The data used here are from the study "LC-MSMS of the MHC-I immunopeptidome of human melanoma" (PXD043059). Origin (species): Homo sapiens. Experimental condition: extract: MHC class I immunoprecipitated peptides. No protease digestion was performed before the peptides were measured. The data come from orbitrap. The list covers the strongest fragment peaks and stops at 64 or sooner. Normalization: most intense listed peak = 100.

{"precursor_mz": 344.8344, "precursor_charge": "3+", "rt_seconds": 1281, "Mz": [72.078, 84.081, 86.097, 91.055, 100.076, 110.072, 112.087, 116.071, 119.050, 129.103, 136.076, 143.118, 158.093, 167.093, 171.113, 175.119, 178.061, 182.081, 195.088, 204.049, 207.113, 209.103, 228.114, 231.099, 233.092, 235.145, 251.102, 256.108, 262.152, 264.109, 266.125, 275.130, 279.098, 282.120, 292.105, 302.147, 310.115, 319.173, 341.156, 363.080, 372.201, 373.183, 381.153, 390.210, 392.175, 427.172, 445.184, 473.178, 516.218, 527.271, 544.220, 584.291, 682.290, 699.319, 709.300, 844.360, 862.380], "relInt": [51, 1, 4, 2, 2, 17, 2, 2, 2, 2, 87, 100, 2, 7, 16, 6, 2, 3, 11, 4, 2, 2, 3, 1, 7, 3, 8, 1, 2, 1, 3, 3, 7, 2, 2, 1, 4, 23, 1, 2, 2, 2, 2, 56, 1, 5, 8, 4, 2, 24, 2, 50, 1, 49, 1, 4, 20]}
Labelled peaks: 175.119 (y1); 262.152 (y2); 319.173 (y3); 390.210 (y4); 527.271 (y5); 584.291 (y6); 699.319 (y7); 862.380 (y8); 171.113 (b2); 158.093 (y1-NH3); 302.147 (y3-NH3); 372.201 (y4-H2O); 373.183 (y4-NH3); 682.290 (y7-NH3); 341.156 (y7-H2O^2+); 143.118 (a2); 167.093 (internal GH-CO); 195.088 (internal GH); 209.103 (internal HA); 251.102 (internal YD-CO); 266.125 (internal GHA); 279.098 (internal YD); 310.115 (internal DGH); 381.153 (internal DGHA); 473.178 (internal YDGH); 110.072 (H immonium); 112.087 (R-NH3 immonium); 136.076 (Y immonium)
Assignment: AVYDGHAGSR
Assignment confidence: 99%
Could also be: none close
Mods: none | Elemental formula: C43H65N15O15 | Share of listed intensity explained: 80% | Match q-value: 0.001 | From protein: Protein phosphatase 1B (PPM1B, O75688) | Species: Homo sapiens | Observed mass: 1031.481 Da | Order not shown by the fragments: A1-V2